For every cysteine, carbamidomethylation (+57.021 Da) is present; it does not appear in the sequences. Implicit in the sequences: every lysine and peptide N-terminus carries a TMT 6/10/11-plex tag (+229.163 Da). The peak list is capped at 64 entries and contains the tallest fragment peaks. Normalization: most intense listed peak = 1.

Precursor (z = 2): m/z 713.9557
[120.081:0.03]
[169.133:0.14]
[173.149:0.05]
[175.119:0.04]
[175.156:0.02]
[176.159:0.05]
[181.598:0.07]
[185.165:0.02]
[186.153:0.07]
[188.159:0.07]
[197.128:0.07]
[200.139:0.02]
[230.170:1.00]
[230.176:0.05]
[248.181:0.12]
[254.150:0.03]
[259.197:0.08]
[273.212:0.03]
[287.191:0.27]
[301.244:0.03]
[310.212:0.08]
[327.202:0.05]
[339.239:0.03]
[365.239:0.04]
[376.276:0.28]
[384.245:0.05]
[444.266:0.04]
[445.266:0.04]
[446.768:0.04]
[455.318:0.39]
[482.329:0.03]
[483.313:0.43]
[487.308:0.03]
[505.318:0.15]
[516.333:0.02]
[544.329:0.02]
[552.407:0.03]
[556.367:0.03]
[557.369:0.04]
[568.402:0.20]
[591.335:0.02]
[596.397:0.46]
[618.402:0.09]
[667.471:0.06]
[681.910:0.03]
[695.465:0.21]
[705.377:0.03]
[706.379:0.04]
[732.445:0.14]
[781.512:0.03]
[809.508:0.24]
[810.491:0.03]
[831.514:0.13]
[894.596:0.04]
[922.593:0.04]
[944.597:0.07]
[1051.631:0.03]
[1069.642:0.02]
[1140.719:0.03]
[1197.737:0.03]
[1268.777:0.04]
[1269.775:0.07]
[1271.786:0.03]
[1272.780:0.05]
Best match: GPVLVNIEK (0.99)
Mods: only the fixed ones
Calculated mass: 1425.8961 Da
Explained intensity: 76%
Bond coverage: 8 of 8
Observed mass: 1425.897 Da
Identified fragments:
230.170 → cleaved tag
596.397 → b4
483.313 → b3
455.318 → a3
376.276 → y1
287.191 → b1
809.508 → b6
695.465 → b5
568.402 → a4
505.318 → y2
169.133 → PV-CO internal
732.445 → y4
831.514 → y5
618.402 → y3
310.212 → PVL internal
259.197 → a1
197.128 → PV internal
944.597 → y6
667.471 → a5
327.202 → LVN internal
384.245 → b2
894.596 → a7
922.593 → b7
1140.719 → y8
1051.631 → b8
781.512 → a6
487.308 → y2-H2O

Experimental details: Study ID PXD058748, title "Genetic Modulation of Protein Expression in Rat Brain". Origin (species): Rattus norvegicus. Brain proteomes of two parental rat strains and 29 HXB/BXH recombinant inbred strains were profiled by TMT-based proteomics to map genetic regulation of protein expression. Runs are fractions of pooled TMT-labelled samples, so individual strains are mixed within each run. Sample conditions: material: whole brain. For digestion, trypsin was used. Instrument and fragmentation method: Orbitrap Fusion, HCD.